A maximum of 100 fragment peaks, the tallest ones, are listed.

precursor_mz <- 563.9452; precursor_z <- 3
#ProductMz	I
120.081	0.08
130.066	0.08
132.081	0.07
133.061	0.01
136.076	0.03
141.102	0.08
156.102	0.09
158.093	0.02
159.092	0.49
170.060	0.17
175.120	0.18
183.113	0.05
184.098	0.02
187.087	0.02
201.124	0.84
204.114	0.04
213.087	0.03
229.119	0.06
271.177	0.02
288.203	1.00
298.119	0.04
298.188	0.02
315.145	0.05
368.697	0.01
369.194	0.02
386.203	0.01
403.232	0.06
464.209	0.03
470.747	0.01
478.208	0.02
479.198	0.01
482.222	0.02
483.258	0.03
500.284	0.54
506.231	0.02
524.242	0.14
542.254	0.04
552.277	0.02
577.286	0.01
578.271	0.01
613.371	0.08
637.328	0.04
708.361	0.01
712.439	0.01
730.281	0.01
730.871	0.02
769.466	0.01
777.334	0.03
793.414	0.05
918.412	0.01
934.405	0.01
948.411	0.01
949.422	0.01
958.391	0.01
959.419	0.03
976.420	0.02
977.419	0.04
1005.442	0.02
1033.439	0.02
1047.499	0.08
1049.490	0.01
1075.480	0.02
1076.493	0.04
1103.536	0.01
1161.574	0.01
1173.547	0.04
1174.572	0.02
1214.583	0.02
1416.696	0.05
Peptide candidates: unknown
Precursor neutral mass: 1688.814 Da

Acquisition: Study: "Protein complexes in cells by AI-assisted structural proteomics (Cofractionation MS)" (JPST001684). Material from Bacillus subtilis subsp. subtilis str. 168 was analysed. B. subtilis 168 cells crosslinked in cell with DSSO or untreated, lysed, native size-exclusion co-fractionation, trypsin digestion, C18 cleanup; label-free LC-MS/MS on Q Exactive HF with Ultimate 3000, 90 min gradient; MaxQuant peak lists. The protease here was trypsin.